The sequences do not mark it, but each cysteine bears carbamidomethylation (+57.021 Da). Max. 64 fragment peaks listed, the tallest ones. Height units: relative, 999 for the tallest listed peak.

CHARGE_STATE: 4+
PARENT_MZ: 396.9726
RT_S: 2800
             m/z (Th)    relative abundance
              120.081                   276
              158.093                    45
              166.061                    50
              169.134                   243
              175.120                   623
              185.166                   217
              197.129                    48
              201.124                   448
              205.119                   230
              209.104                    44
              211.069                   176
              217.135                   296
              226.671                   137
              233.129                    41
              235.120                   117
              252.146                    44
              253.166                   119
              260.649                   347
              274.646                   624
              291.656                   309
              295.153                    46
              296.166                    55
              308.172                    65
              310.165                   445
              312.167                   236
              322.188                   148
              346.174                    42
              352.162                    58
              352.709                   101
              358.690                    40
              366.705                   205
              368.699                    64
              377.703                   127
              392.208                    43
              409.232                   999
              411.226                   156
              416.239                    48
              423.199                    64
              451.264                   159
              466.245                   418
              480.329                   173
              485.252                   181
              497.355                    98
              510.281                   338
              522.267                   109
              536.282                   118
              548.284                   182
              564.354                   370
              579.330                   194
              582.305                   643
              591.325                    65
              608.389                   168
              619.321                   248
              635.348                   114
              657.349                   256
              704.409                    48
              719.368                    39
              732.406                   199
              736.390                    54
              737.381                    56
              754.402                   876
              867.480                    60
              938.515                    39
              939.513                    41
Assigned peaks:
175.12 y1
409.23 y3
205.12 y3²⁺
510.28 y4
657.35 y5
754.40 y6
377.70 y6²⁺
867.48 y7
938.52 y8
197.13 b2
411.23 b4
416.24 b8²⁺
158.09 y1-NH3
295.15 y2-NH3
392.21 y3-NH3
736.39 y6-H2O
737.38 y6-NH3
368.70 y6-H2O²⁺
169.13 a2
308.17 internal VHA
346.17 internal PFT
352.16 internal DVH
423.20 internal DVHA
548.28 internal PVDVH
619.32 internal PVDVHA
120.08 imm(F)
939.51 y8 iso1
Candidate: VPVDVHALPFTPHR - 99%
PTMs: none
Elemental formula: C74H113N21O18
Theoretical neutral mass: 1583.8572 Da
Error: +2.5 ppm
Explained intensity: 42%
Backbone bonds with an ion: 9 of 13
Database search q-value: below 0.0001
Protein match: aminomethyltransferase (gcvT, Q578L1)
Position in protein: 350-363
Species: Brucella abortus
Measured neutral mass: 1583.861 Da
Order not shown by the fragments: V1-P2, V3-D4, V5-H6, P12-H13
Another precursor seems to contribute: LRPLQIGSFR, 3+, precursor 396.24. Ions: y2 322.19, y4 466.25, b4 480.33, y5 579.33, b5 608.39

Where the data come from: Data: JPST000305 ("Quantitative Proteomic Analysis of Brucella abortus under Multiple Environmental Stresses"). The sample analysed here came from Brucella abortus. Conditions of this sample: strain: 104-M; material: cells. The peptides come from proteins digested with trypsin. Measured on Q Exactive.